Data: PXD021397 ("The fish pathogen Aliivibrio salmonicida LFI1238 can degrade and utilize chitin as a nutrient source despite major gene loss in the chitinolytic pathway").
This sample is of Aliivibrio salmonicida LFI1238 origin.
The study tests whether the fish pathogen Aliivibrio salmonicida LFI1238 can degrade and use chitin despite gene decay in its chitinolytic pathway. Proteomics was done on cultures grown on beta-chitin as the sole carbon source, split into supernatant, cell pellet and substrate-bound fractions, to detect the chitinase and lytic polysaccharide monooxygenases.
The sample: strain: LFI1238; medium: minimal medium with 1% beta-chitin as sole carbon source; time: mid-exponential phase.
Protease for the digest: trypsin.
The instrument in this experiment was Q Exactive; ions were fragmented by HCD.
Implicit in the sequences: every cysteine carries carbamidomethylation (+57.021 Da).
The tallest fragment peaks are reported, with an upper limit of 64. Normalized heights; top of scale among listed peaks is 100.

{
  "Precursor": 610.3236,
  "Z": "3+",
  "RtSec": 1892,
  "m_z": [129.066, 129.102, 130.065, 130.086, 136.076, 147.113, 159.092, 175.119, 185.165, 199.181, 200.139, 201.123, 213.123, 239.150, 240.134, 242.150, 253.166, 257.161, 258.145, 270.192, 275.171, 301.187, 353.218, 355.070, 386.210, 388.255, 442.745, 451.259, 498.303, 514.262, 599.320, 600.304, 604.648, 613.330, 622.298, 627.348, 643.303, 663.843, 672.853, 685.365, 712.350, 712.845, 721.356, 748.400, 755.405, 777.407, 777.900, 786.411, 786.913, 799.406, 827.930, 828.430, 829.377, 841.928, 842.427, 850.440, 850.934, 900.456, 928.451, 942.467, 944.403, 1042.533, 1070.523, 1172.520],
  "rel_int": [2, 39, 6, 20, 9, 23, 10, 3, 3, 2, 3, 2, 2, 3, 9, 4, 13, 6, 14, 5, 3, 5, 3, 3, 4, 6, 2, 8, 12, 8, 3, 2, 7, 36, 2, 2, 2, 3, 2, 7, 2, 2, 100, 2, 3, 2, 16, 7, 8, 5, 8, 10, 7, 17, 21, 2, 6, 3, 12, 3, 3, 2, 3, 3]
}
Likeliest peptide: LRLDDWELREDIQK
Certainty: 99%
Mods: none | Calculated monoisotopic mass: 1827.9479 Da | Mass error: +0.6 ppm | Explained intensity: 74% | Cleavages seen: 10 of 13 | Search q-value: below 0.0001 | From protein: Enoyl-[acyl-carrier-protein] reductase [NADH] (fabV, B6EHQ2) | Position in protein: 332-345 | Taxon: Aliivibrio salmonicida | Stretches of unproven order: L1-R2, L3-D4, L8-R9
Fragment assignments:
- y1-H2O, 129.102
- y1-NH3, 130.086
- y1, 147.113
- imm. W, 159.092
- IQ internal, 242.150
- b2-NH3, 253.166
- y2-H2O, 257.161
- y2-NH3, 258.145
- b2, 270.192
- y2, 275.171
- y3, 388.255
- y7-NH3++, 442.745
- y7++, 451.259
- b4, 498.303
- LRED internal, 514.262
- b9++, 599.320
- y9-NH3++, 600.304
- precursor-NH3+++, 604.648
- b5, 613.330
- b10++, 663.843
- b11-H2O++, 712.350
- b11-NH3++, 712.845
- b11++, 721.356
- b12++, 777.900
- b6, 799.406
- b13++, 841.928
- b13++ iso1, 842.427
- a7, 900.456
- b7, 928.451